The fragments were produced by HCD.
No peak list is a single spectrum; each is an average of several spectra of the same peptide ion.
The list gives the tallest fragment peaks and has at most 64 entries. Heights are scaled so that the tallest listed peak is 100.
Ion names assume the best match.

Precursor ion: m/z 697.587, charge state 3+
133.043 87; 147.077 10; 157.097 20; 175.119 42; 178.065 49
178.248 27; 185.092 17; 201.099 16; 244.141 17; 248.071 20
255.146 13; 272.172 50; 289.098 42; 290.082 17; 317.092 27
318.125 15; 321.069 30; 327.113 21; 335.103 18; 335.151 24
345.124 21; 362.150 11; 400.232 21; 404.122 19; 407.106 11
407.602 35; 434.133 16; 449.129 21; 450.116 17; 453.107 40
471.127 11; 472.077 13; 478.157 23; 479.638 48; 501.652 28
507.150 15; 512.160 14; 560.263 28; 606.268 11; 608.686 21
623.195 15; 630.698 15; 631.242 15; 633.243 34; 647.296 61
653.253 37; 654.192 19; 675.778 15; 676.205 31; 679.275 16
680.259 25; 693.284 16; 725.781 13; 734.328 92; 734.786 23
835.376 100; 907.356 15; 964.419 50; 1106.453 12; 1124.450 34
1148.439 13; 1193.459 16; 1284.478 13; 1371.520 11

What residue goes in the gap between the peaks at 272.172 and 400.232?
The gap amounts to 128.060; the matching residue is glutamine (Q) at residue mass 128.059.

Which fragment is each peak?
175.119 = y1, 272.172 = y2, 400.232 = y3, 560.263 = y4, 647.296 = y5, 734.328 = y6, 835.376 = y7, 964.419 = y8, 1124.450 = y9, 1284.478 = y10, 1371.520 = y11, 734.786 = y12 2+, 335.103 = b3, 623.195 = b5, 255.146 = y2-NH3, 725.781 = y12-H2O 2+, 317.092 = b3-H2O, 147.077 = a2, 327.113 = int(PSC[Carbamidomethyl]-H2O), 345.124 = int(PSC[Carbamidomethyl]), 449.129 = int(C[Carbamidomethyl]C[Carbamidomethyl]Q), 450.116 = int(C[Carbamidomethyl]C[Carbamidomethyl]E), 478.157 = int(C[Carbamidomethyl]ETS), 133.043 = C(cam) immonium

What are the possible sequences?
SSC[Carbamidomethyl]C[Carbamidomethyl]QPSC[Carbamidomethyl]C[Carbamidomethyl]ETSSC[Carbamidomethyl]QPR, 99%

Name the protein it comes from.
Keratin-associated protein 1-1 (KRTAP1-1, Q07627), residues 22 to 38.

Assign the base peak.
The peak at m/z 835.376 is y7: the last 7 residues (TSSCQPR), charge 1+.

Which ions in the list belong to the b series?
b3 and b5.

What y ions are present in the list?
y1, y2, y3, y4, y5, y6, y7, y8, y9, y10, y11 and y12.